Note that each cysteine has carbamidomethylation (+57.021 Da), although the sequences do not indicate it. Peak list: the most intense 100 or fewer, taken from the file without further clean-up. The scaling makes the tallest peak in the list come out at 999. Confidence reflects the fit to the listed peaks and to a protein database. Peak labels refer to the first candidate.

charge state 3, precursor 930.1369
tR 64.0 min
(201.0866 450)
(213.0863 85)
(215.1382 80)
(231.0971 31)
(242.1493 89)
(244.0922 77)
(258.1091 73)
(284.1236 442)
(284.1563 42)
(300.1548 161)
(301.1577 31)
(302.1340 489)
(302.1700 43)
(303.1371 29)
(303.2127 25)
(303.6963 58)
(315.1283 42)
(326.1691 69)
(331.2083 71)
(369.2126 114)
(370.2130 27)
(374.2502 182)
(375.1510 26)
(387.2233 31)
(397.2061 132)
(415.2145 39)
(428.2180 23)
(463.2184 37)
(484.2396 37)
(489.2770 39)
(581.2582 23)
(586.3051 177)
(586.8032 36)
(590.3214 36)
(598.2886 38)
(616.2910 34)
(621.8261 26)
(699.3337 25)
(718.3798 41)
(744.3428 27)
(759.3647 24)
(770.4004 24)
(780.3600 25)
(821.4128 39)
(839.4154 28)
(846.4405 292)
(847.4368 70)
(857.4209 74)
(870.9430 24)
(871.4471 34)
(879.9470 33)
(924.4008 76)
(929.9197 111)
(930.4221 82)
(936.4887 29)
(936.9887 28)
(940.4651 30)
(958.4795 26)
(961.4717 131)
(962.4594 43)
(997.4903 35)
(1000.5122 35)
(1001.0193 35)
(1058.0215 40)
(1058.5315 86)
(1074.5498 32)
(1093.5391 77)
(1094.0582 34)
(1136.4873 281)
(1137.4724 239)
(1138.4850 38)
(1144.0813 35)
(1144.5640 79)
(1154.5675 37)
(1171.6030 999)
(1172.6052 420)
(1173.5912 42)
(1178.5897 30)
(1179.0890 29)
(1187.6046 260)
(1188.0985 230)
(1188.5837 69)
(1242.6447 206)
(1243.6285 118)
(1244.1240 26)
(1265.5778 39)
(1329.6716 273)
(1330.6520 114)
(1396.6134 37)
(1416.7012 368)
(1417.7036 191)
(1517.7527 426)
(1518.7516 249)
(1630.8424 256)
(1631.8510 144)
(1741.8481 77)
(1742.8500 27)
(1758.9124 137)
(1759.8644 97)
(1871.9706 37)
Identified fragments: 201.0866 (b(2)), 213.0863 (internal ET-18), 215.1382 (internal TI), 231.0971 (internal ET), 242.1493 (internal QL), 244.0922 (internal DQ), 284.1236 (b(3)-18), 302.1340 (b(3)), 302.1700 (internal TIS), 303.1371 (b(3) iso1), 303.2127 (y(2)), 315.1283 (internal ADQ), 326.1691 (internal PLD), 369.2126 (internal SAPL), 370.2130 (internal SAPL iso1), 374.2502 (y(3)), 375.1510 (internal STAD), 387.2233 (a(4)), 397.2061 (b(4)-18), 415.2145 (b(4)), 484.2396 (b(5)-18), 489.2770 (y(4)), 586.3051 (y(10)^2+), 586.8032 (y(10)^2+ iso1), 590.3214 (y(5)), 621.8261 (y(11)^2+), 718.3798 (y(6)), 759.3647 (y(14)^2+), 846.4405 (y(7)), 847.4368 (y(7) iso1), 870.9430 (y(16)-18^2+), 871.4471 (y(16)-17^2+), 879.9470 (y(16)^2+), 936.4887 (y(17)^2+), 936.9887 (y(17)^2+ iso1), 961.4717 (y(8)), 1000.5122 (y(18)^2+), 1001.0193 (y(18)^2+ iso1), 1058.0215 (y(19)^2+), 1058.5315 (y(19)^2+ iso1), 1074.5498 (y(9)), 1093.5391 (y(20)^2+), 1144.0813 (y(21)^2+), 1154.5675 (y(10)-17), 1171.6030 (y(10)), 1172.6052 (y(10) iso1), 1178.5897 (y(22)-18^2+), 1179.0890 (y(22)-18^2+ iso1), 1187.6046 (y(22)^2+), 1188.0985 (y(22)^2+ iso1), 1242.6447 (y(11)), 1329.6716 (y(12)), 1416.7012 (y(13)), 1417.7036 (y(13) iso1), 1517.7527 (y(14)), 1518.7516 (y(14) iso1), 1630.8424 (y(15)), 1631.8510 (y(15) iso1), 1741.8481 (y(16)-17), 1742.8500 (y(16)-17 iso1), 1758.9124 (y(16)), 1871.9706 (y(17))
Hits:
- AETISTADQLQLTSSAPLDQQTDAKR, 0.99
Modifications: none | Elemental formula: C115H194N34O46 | Monoisotopic mass: 2787.3886 Da | Mass error: +0.1 ppm | Bond coverage: 23 of 25 | Observed mass: 2787.389 Da

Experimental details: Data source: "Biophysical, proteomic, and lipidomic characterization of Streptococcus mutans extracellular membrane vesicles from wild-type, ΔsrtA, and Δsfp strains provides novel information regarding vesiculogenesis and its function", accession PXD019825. The sample derives from Streptococcus mutans serotype C. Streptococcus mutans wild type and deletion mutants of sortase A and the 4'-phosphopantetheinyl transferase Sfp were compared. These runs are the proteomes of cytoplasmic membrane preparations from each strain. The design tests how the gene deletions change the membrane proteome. Proteins were digested with trypsin. The mass spectrometer was Q Exactive HF.